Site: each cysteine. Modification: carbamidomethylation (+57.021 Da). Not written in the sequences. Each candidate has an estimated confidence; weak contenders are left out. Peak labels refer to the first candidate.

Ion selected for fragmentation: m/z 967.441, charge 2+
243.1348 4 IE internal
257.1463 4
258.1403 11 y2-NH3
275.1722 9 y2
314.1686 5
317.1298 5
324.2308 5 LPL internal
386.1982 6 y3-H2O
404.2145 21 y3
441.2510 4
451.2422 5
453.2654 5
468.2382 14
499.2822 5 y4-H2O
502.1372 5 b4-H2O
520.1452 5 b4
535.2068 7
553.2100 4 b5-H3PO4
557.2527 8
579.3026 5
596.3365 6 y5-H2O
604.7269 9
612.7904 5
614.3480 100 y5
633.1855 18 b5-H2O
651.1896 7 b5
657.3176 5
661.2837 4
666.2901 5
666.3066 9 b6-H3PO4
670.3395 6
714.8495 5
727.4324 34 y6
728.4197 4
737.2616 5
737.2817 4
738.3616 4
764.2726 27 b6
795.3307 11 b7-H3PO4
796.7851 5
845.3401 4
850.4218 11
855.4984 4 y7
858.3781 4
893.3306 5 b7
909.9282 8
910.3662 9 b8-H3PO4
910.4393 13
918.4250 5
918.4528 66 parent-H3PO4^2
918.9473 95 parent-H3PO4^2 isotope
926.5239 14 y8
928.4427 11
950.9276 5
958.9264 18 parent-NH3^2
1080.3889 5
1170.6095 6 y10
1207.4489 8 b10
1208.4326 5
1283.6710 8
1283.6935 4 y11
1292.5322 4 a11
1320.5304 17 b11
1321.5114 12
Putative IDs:
* HS(ph)QSMIEDAQLPLEQK (confidence 0.90)
* HSQS(ph)MIEDAQLPLEQK (confidence 0.10)
The doubt is over which residue is modified.
Modifications: phosphorylation on S2 | Backbone bonds with an ion: 10 of 15 | Source protein: Ras GTPase-activating-like protein IQGAP2 (IQGAP2, Q13576) | Location: 1355-1370 | Taxon: Homo sapiens | Observed mass: 1932.867 Da | Residues the ladder does not order: H1-S4, P12-L13, Q15-K16

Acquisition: Source species: Homo sapiens. The digesting enzyme was trypsin. Note that the instrument was autoflex.